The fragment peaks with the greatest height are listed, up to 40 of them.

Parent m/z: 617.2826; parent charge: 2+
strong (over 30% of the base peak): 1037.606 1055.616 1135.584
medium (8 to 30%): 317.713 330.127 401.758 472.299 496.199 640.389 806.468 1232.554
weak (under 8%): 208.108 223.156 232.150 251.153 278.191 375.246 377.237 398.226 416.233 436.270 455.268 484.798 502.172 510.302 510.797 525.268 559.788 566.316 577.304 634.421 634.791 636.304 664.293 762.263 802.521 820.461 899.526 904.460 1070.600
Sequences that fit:
1. R[Label:13C(6)]S[Phospho]PS[Phospho]PAPPPR[Label:13C(6)]: secure
Molecular formula: C34[13C]12H78N16O19P2; Calculated mass: 1232.5507 Da; Mass error: -0.0 ppm; Bonds covered: 5 of 9; Organism: Homo sapiens; Measured neutral mass: 1232.551 Da
Ion assignments: {"b2-98": 232.150, "y2": 278.191, "b2": 330.127, "y3": 375.246, "y4-17": 455.268, "y4": 472.299, "b4-98": 496.199, "y6": 640.389, "b6-98": 664.293, "b6": 762.263, "y8-98": 806.468}

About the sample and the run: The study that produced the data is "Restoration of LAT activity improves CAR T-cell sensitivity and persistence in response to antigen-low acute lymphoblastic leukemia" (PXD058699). The material is from Homo sapiens. Enzyme: trypsin. Data were collected on Q Exactive HF-X. These are deconvoluted peaks, so an ion of higher charge, the precursor included, can appear at its 1+ m/z.